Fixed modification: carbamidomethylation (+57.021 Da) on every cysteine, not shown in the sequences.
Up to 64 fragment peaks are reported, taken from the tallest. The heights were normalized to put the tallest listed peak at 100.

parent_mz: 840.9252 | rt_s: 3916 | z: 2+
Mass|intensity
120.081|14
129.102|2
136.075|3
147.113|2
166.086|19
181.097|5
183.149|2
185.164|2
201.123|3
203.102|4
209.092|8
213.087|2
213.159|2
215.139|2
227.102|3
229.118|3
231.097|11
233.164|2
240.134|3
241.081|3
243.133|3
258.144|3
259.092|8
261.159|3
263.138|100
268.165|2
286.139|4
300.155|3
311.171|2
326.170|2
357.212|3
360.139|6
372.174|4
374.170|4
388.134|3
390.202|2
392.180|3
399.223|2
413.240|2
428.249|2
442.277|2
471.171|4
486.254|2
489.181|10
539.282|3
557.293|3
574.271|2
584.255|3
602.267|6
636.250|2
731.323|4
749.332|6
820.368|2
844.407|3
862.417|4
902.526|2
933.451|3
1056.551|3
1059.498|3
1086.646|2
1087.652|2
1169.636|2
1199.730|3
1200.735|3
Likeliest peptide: TEEEIFLAGSLVEPF (near certain)
Calculated monoisotopic mass: 1679.8294 Da
Mass error: +3.8 ppm
Backbone bonds with an ion: 10 of 14
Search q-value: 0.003
Protein match: L-threonine 3-dehydrogenase Tdh (tdh, L7VMY8)
Location: 185-199
Protein's organism: Thermoclostridium stercorarium
Neutral mass: 1679.836 Da
Residues whose order the peaks leave open: T1-E2, G9-V12
Peak labels: imm. F at 120.081, y_1 at 166.086, int. LV-CO at 185.164, int. SL at 201.123, a_2 at 203.102, int. EP-H2O at 209.092, b_2-H2O at 213.087, int. LV at 213.159, int. EI-CO at 215.139, int. EP at 227.102, int. VE at 229.118, b_2 at 231.097, int. IF-CO at 233.164, int. GSL-H2O at 240.134, int. EE-H2O at 241.081, int. EI at 243.133, int. GSL at 258.144, int. EE at 259.092, int. IF at 261.159, y_2 at 263.138, int. VEP at 326.170, int. GSLV at 357.212, b_3 at 360.139, int. EEI at 372.174, y_3-H2O at 374.170, int. EEE at 388.134, int. EIF at 390.202, y_3 at 392.180, b_4-H2O at 471.171, b_4 at 489.181, a_5 at 574.271, b_5-H2O at 584.255, b_5 at 602.267, b_6-H2O at 731.323, b_6 at 749.332, b_7-H2O at 844.407, b_7 at 862.417, b_8 at 933.451, b_10-H2O at 1059.498

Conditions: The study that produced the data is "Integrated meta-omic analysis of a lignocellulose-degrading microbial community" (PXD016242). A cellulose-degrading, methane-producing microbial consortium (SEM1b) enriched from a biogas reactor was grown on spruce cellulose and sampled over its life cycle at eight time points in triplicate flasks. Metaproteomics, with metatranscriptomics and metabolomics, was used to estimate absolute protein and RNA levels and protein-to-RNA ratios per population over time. Experimental condition: organism: SEM1b microbial consortium (Ruminiclostridium thermocellum, Coprothermobacter proteolyticus, Methanothermobacter thermautotrophicus and others); material: cells from culture; medium: spruce cellulose medium; time: 18 h. Protein digestion was performed with trypsin. The instrument was Q Exactive, and the fragmentation method was HCD.